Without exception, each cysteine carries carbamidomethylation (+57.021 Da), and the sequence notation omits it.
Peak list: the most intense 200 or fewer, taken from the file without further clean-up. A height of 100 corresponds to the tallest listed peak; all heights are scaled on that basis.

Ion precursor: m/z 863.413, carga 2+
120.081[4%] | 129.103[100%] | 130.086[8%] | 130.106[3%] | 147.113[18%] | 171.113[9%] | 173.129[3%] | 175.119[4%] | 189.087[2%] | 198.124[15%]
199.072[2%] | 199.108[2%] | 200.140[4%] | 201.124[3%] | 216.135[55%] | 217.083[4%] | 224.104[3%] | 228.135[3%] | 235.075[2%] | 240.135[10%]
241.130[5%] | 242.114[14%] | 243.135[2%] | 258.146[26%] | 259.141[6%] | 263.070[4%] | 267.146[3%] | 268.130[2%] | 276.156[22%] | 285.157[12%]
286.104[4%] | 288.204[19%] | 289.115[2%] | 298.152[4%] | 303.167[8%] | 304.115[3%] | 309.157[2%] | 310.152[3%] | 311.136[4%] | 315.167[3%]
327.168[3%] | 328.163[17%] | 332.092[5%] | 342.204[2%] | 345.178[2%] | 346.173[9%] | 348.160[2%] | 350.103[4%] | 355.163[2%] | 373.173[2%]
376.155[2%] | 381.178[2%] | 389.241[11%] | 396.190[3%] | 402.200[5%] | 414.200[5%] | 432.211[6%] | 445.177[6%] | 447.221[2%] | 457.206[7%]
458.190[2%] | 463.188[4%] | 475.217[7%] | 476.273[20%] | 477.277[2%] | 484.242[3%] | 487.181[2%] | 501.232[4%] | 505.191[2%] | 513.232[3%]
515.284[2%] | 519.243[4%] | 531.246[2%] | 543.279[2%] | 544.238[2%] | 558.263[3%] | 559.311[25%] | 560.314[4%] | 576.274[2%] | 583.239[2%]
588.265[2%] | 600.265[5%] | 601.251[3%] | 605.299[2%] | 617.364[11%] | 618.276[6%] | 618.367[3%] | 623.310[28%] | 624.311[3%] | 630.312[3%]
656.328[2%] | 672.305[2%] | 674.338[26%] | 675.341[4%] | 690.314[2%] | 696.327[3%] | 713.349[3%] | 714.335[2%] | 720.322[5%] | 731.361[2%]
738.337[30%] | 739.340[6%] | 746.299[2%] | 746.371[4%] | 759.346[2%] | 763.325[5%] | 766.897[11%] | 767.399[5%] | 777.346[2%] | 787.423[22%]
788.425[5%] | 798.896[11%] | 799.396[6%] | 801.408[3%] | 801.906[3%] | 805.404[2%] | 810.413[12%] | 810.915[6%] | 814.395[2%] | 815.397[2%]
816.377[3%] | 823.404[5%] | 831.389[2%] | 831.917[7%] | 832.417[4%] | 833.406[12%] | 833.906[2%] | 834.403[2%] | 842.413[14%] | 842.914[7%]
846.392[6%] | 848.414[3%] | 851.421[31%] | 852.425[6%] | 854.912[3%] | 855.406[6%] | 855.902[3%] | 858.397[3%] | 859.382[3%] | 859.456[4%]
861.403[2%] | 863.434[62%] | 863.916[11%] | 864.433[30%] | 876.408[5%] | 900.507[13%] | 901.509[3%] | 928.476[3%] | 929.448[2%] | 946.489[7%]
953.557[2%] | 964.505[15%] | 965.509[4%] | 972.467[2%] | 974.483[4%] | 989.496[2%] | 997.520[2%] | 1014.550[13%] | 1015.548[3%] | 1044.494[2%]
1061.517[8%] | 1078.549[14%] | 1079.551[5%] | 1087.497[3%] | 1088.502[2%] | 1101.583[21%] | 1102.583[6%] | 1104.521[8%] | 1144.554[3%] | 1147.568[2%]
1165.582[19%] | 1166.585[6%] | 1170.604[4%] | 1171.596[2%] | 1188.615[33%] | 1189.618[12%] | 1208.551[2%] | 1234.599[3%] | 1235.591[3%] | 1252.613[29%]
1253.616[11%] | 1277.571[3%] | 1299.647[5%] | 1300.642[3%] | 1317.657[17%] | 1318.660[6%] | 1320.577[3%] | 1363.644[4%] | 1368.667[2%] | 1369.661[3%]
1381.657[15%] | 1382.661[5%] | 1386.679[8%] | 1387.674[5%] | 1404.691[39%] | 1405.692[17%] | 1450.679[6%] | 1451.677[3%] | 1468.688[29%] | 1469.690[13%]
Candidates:
1. (ac)-SKSESSNLLDM(ox)SIEK - 0.99
Mods: acetylation on the N-terminus and oxidation on M11
Formula: C70H120N18O30S
Monoisotopic mass: 1724.8138 Da
Intensity explained: 59%
Bonds covered: 14 of 14
Neutral mass: 1724.811 Da
Residues the ladder does not order: none
What each peak is: y1-H2O 129.103 | y13-CH4SO 1404.691 | y11-CH4SO 1188.615 | y7 851.421 | y6 738.337 | y11 1252.613 | y13 1468.688 | y5 623.310 | b2 258.146 | y6-CH4SO 674.338 | y5-CH4SO 559.311 | y2 276.156 | y7-CH4SO 787.423 | y10-CH4SO 1101.583 | y4 476.273 | y10 1165.582 | y1 147.113 | y12-CH4SO 1317.657 | y13-CH4SO isotope 1405.692 | y12 1381.657 | y8 964.505 | y9 1078.549 | y8-CH4SO 900.507 | y13 isotope 1469.690 | y9-CH4SO 1014.550 | y11-CH4SO isotope 1189.618 | y7-H2O 833.406 | y14 2+ 798.896 | y11 isotope 1253.616 | y3 389.241 | y14-CH4SO 2+ 766.897 | b2-H2O 240.135 | y1-NH3 130.086 | b13-CH4SO 1386.679 | y9-NH3 1061.517 | y8-H2O 946.489 | y10 isotope 1166.585 | y12-CH4SO isotope 1318.660 | y6 isotope 739.340 | b13 1450.679 | int. KSES 432.211 | y14 2+ isotope 799.396 | y10-CH4SO isotope 1102.583 | y7 isotope 852.425 | b13-CH4SO isotope 1387.674 | y14-CH4SO 2+ isotope 767.399 | y6-H2O 720.322 | y12 isotope 1382.661 | int. SSNL 402.200 | int. DM(ox)S-H2O 332.092 | y9 isotope 1079.551 | y7-CH4SO isotope 788.425 | y6-CH4SO isotope 675.341 | y12-H2O 1363.644 | y8 isotope 965.509 | int. SES-H2O 286.104 | int. LDM(ox)S 463.188 | int. DM(ox)S 350.103 | y5-CH4SO isotope 560.314 | y5 isotope 624.311 | b13 isotope 1451.677 | y9-CH4SO isotope 1015.548 | int. SNL 315.167 | int. SES 304.115 | y1-H2O isotope 130.106 | y11-NH3 1235.591 | y11-H2O 1234.599 | y8-CH4SO isotope 901.509 | b12-NH3 1320.577 | b3-H2O 327.168 | prec-NH3 2+ 854.912 | int. SSN 289.115 | y7-H2O isotope 834.403 | int. LDM(ox) 376.155 | int. M(ox)SI 348.160 | y4 isotope 477.277 | b3 345.178 | y10-H2O 1147.568 | int. LLD 342.204 | y5-H2O 605.299

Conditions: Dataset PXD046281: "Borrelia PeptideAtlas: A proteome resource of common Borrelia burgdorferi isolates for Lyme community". The sample was sourced from Borreliella burgdorferi. Experimental condition: run type: fraction series; strain: B31-5A4; extract: total proteome, high pH reversed-phase fractionation; fraction: fraction 10.